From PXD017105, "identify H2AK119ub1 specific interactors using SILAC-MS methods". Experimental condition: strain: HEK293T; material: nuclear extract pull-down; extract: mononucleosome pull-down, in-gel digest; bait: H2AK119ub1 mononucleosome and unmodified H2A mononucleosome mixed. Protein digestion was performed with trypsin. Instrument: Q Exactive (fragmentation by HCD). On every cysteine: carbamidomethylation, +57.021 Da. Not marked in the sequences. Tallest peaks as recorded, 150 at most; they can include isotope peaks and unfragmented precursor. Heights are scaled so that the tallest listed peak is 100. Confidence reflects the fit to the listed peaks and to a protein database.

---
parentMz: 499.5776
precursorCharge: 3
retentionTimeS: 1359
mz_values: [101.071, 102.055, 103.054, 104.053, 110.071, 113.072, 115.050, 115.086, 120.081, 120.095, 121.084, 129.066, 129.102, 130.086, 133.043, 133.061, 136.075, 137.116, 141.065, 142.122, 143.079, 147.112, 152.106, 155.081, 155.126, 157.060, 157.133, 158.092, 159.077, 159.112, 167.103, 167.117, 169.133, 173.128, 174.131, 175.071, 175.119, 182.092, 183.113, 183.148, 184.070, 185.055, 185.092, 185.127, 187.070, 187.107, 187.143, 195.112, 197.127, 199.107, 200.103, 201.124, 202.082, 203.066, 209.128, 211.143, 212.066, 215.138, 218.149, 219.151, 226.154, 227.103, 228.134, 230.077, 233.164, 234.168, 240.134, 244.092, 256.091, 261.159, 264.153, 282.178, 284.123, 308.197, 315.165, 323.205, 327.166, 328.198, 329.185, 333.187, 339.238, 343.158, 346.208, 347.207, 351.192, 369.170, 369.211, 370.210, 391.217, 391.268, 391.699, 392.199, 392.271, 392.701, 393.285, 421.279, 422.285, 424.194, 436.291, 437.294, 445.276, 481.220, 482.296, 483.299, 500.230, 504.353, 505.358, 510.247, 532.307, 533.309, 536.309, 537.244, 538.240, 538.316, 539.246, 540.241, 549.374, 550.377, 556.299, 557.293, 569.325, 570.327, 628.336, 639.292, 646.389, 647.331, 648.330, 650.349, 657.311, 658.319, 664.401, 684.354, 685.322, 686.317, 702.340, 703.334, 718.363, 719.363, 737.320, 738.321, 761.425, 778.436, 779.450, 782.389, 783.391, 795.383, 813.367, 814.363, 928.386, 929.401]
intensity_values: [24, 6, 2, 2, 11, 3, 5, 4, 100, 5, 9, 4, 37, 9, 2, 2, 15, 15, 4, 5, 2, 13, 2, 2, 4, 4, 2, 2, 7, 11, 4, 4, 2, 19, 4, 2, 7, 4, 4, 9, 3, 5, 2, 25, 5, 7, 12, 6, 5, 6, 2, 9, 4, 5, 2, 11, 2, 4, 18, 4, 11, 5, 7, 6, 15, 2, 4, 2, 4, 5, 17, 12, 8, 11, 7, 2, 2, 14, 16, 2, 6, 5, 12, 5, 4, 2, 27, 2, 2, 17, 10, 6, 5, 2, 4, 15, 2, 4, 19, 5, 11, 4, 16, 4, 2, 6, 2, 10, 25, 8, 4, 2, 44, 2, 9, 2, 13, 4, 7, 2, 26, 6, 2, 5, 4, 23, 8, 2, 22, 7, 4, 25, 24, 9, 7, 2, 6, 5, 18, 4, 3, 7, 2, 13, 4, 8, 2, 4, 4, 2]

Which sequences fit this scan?
* R(+10.01)PCGGFQDSLSPR(+10.01) - 99%

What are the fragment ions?
185.13 y1; 282.18 y2; 369.21 y3; 482.30 y4; 569.33 y5; 684.35 y6; 424.19 b3; 481.22 b4; 538.24 b5; 343.16 b6^2; 813.37 b7; 928.39 b8; 167.12 y1-H2O; 795.38 y7-NH3; 510.25 a5; 101.07 immonium Q; 120.08 immonium F; 133.04 immonium C(cam); 121.08 immonium F 13C; 483.30 y4 13C; 539.25 b5 13C; 570.33 y5 13C

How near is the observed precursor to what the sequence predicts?
With a calculated m/z of 499.5774, the error comes to +0.3 ppm.

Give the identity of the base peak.
That peak, m/z 120.081, is immonium F: the immonium ion of phenylalanine.